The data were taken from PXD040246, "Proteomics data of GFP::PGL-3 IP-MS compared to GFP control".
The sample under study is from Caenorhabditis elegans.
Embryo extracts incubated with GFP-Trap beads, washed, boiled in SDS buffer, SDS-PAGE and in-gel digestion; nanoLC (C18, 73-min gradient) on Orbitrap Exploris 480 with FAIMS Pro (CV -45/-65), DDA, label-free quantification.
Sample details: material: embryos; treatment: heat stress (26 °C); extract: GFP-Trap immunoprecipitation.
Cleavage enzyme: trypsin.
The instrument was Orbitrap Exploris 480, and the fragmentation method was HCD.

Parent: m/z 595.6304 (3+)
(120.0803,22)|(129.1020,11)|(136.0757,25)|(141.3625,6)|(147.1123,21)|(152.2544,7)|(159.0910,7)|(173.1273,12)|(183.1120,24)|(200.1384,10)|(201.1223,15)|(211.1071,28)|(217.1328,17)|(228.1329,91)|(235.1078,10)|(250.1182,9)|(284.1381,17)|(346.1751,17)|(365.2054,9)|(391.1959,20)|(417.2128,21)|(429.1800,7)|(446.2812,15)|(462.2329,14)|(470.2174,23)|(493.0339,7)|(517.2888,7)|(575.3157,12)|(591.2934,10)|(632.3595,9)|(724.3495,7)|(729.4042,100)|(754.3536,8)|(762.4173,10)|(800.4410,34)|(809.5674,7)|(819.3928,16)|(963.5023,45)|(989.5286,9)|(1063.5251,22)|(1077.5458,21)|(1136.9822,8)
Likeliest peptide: VQYAIM(ox)PFDIDEISK
Reliability: 99%
Elemental formula: C81H125N17O26S
Monoisotopic mass: 1783.8702 Da
Matched intensity: 36%
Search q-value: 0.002
Source protein: Ubiquitin carboxyl-terminal hydrolase 7 (math-33, Q7JKC3)
Protein positions: 898-912
Protein's organism: Caenorhabditis elegans
Neutral mass: 1783.869 Da
Peak assignments: 120.0803 [immonium F], 129.1020 [y1-H2O], 136.0757 [immonium Y], 147.1123 [y1], 200.1384 [a2], 211.1071 [b2-NH3], 228.1329 [b2], 391.1959 [b3], 462.2329 [b4], 575.3157 [b5], 591.2934 [y5], 1063.5251 [y9]